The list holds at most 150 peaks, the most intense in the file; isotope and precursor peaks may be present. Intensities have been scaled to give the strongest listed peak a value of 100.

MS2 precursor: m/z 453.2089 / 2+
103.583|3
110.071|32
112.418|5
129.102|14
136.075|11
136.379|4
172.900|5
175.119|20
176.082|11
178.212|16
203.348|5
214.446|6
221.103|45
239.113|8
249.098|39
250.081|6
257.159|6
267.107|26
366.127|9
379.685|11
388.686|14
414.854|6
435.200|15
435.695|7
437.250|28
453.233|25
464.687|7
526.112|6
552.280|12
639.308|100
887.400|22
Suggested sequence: EHSDYVR
How sure: firm
Chemical formula: C38H56N12O14
Theoretical neutral mass: 904.4039 Da
Matched intensity: 60%
Bond coverage: 5 of 6
Peak assignments:
y1: 175.119
y3: 437.250
y4: 552.280
y5: 639.308
y6++: 388.686
b2: 267.107
y2-NH3: 257.159
y6-H2O++: 379.685
b2-H2O: 249.098
a2: 239.113
internal SDY: 366.127
imm(H): 110.071
imm(Y): 136.075

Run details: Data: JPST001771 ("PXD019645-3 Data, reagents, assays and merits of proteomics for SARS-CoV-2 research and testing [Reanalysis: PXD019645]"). Recorded for this sample: material: cells. The digestion used trypsin. Measurements were performed with Orbitrap Fusion Lumos as the instrument.